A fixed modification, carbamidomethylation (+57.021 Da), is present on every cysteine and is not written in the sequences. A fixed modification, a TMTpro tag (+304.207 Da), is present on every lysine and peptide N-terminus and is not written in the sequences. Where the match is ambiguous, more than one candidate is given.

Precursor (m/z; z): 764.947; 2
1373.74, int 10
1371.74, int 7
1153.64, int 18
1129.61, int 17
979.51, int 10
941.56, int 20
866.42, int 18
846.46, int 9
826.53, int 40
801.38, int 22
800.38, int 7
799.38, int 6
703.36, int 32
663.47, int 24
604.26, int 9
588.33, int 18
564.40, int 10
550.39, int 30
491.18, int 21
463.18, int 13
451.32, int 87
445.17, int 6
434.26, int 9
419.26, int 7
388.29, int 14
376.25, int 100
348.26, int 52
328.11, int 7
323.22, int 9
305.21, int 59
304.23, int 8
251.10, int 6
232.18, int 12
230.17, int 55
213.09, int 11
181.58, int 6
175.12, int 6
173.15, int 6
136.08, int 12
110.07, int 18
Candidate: APDN(deam)YIVK [firm]
Molecular formula: C58[13C]14H115N11[15N]4O20; Calculated monoisotopic mass: 1527.8794 Da; Bond coverage: 6 of 7; Species: Mus musculus; Observed mass: 1527.879 Da; Order not fixed by the main ion series: P2-D3
What each peak is:
1373.74, int 10 ?
1371.74, int 7 ?
1153.64, int 18 y7
1129.61, int 17 ?
979.51, int 10 b6
941.56, int 20 y5
866.42, int 18 b5
846.46, int 9 ?
826.53, int 40 y4
801.38, int 22 ?
800.38, int 7 ?
799.38, int 6 ?
703.36, int 32 b4
663.47, int 24 y3
604.26, int 9 internal PDN(deam)YI
588.33, int 18 b3
564.40, int 10 ?
550.39, int 30 y2
491.18, int 21 internal PDN(deam)Y
463.18, int 13 ?
451.32, int 87 y1
445.17, int 6 ?
434.26, int 9 ?
419.26, int 7 ?
388.29, int 14 ?
376.25, int 100 b1
348.26, int 52 a1
328.11, int 7 internal PDN(deam)
323.22, int 9 ?
305.21, int 59 tag ion
304.23, int 8 ?
251.10, int 6 ?
232.18, int 12 ?
230.17, int 55 ?
213.09, int 11 internal PD
181.58, int 6 ?
175.12, int 6 ?
173.15, int 6 ?
136.08, int 12 immonium Y
110.07, int 18 ?

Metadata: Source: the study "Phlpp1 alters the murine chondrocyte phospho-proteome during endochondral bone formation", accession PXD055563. Taxonomy: Mus musculus. Sample conditions: material: chondrocytes; extract: total protein (unenriched); fraction: 12. Proteins were subjected to digestion with trypsin. MS instrument: Orbitrap Fusion Lumos.